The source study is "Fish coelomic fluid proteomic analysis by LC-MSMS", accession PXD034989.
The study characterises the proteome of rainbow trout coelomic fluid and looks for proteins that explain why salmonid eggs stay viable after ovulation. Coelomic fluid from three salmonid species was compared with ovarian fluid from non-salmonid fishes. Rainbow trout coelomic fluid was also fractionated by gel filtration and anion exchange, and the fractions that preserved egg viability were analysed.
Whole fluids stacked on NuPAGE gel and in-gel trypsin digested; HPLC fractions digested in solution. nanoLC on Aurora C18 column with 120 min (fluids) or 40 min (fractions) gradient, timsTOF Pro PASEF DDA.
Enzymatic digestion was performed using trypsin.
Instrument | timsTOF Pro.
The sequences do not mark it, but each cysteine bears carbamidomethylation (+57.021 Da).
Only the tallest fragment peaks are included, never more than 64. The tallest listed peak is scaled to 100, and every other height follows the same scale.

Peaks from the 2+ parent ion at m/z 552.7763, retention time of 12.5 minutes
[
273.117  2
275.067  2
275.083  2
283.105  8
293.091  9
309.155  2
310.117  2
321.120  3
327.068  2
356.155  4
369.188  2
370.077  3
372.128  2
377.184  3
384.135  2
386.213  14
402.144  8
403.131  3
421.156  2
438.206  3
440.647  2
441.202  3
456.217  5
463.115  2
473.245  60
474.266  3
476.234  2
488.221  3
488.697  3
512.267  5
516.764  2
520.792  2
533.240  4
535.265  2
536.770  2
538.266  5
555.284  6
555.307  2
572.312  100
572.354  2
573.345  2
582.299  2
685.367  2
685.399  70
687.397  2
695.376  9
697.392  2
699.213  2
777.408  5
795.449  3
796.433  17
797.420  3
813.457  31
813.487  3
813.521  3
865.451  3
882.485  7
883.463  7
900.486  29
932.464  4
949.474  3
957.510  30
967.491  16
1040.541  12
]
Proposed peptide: M[Oxidation]GSQIVSGGPR - 0.99
Modifications: oxidation on M1
Elemental formula: C44H77N15O16S
Calculated monoisotopic mass: 1103.5393 Da
Mass error: -1.2 ppm
Share of listed intensity explained: 72%
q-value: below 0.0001
Observed mass: 1103.538 Da
Order not shown by the fragments: G8-R11
Assigned peaks:
273.117,internal-GSQ
356.155,b4-CH4SO
369.188,y4-NH3
386.213,y4
402.144,b4-H2O
403.131,b4-NH3
456.217,y5-NH3
473.245,y5
533.240,b5
555.284,y6-NH3
572.312,y6
685.399,y7
795.449,y8-H2O
796.433,y8-NH3
813.457,y8
882.485,y9-H2O
883.463,y9-NH3
900.486,y9
957.510,y10